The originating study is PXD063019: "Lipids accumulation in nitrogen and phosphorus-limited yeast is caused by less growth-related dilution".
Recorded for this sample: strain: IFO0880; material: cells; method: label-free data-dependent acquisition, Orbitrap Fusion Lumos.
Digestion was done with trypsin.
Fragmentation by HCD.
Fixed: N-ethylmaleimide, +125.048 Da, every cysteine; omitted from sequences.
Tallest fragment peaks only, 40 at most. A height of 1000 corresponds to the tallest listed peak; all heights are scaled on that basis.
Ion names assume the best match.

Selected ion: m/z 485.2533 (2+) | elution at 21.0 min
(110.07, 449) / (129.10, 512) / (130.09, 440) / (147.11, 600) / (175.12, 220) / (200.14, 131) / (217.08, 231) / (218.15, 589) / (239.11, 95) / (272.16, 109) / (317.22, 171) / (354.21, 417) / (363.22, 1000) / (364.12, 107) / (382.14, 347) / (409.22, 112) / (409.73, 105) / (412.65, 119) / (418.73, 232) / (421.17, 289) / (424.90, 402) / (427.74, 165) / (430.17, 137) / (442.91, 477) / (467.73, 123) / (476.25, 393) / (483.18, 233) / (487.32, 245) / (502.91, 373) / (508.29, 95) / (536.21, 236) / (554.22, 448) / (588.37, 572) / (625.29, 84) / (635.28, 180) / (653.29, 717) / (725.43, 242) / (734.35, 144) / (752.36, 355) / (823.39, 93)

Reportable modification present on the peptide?
The answer is no.

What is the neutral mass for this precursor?
The expression (m/z − 1.00728) × 2 evaluates to 968.492 Da.

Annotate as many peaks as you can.
110.07 immonium H; 129.10 y1-H2O; 130.09 y1-NH3; 147.11 y1; 200.14 y2-H2O; 217.08 a2; 218.15 y2; 239.11 int HT; 272.16 int TAV; 317.22 y3; 354.21 y7-H2O(2+); 363.22 y7(2+); 364.12 b3-H2O; 382.14 b3; 409.22 int HTAV; 418.73 y8-H2O(2+); 427.74 y8(2+); 476.25 precursor-H2O(2+); 483.18 b4; 487.32 y5; 536.21 b5-H2O; 554.22 b5; 588.37 y6; 635.28 b6-H2O; 653.29 b6; 725.43 y7; 734.35 b7-H2O; 752.36 b7; 823.39 b8

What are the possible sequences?
DEHTAVVAK, probability 99%

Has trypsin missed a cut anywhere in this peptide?
No, none.